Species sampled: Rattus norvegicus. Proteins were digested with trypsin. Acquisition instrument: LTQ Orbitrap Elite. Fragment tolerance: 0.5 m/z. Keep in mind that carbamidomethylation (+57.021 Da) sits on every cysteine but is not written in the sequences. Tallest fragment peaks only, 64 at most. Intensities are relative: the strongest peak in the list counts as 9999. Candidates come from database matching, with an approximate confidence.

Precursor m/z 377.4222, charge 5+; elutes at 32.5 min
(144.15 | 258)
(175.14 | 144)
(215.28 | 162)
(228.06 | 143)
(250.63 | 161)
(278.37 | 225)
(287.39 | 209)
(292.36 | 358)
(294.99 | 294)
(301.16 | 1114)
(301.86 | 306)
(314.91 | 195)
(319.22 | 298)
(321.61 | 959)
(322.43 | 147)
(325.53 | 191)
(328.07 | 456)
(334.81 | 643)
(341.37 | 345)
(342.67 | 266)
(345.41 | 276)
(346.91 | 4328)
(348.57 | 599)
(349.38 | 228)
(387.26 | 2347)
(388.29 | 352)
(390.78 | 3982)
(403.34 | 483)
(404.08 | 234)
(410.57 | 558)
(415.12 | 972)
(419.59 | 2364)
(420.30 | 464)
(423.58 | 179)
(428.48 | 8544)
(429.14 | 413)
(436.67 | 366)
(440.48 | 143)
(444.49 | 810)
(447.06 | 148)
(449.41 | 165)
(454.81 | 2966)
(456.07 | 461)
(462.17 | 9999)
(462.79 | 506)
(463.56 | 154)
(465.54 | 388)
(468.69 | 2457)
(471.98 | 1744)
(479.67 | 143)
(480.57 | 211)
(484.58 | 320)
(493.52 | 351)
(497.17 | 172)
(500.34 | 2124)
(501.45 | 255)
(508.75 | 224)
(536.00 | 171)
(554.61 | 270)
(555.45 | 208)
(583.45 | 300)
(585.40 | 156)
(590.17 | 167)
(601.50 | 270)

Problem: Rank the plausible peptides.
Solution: RTEITIVKPQESGLRR
Certainty: confident
Other contenders: n/a

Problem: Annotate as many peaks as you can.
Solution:
  301.16 b_5++
  346.91 b_9+++
  387.26 b_3+
  388.29 b_3+ iso1
  390.78 y_10+++
  428.48 y_11+++
  444.49 y_3+
  471.98 y_8++
  500.34 b_4+
  601.50 b_5+

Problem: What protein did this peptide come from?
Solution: Septin-9 (Septin9, Q9QZR6), residues 132 to 147; it is shared, with other genes numbering 1.

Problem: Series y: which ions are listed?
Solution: y3, y8, y10 and y11.